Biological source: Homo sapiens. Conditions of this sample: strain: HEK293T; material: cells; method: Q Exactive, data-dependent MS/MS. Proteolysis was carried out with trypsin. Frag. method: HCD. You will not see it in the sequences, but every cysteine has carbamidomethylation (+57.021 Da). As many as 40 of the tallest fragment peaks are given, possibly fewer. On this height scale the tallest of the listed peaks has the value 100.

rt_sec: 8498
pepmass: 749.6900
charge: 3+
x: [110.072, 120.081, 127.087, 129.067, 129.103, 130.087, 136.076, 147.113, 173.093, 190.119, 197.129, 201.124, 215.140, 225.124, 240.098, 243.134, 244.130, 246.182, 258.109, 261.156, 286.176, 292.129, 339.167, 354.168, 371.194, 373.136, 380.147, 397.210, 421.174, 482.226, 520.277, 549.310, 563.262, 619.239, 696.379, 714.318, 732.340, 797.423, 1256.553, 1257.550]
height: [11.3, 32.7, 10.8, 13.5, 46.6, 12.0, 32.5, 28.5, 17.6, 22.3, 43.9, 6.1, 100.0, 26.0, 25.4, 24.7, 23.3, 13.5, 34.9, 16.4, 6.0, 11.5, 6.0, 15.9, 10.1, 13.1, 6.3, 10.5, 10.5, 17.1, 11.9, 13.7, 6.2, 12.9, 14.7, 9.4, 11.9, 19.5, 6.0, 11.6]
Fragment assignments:
120.081 imm. F
129.103 y1-H2O
130.087 y1-NH3
136.076 imm. Y
147.113 y1
215.140 a2
225.124 b2-H2O
240.098 int. EQ-H2O
243.134 b2
246.182 y2
258.109 int. EQ
354.168 b3-H2O
371.194 int. IEQ
482.226 b4-H2O
549.310 y5
563.262 int. YRQD
696.379 y6
797.423 y7
Top hit: EIEQVYRQDCETFGM[+15.9949]VVK (prob. 90%)
PTMs: oxidation on M15 | Monoisotopic mass: 2246.0348 Da | Error: +6.0 ppm | Observed mass: 2246.048 Da | Stretches of unproven order: E1-I2, E3-E11, G14-V16